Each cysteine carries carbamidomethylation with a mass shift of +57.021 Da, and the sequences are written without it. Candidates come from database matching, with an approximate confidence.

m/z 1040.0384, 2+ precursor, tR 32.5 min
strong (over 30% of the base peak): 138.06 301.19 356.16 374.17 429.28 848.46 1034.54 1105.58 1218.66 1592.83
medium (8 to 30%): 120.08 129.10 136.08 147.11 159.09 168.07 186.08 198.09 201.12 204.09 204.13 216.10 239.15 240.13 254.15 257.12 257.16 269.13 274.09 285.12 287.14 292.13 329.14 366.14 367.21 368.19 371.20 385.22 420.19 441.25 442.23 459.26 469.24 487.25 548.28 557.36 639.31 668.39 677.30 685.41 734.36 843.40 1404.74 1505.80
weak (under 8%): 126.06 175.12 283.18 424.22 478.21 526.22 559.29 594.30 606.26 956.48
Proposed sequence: unknown
Observed mass: 2078.062 Da

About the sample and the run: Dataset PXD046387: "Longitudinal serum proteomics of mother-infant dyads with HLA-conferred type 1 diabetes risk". Species: Homo sapiens. Sample details: material: cord blood serum; clinical group: HLA-conferred type 1 diabetes risk; time: birth. The proteins were cleaved with trypsin. The instrument in this experiment was Q Exactive HF; ions were fragmented by HCD.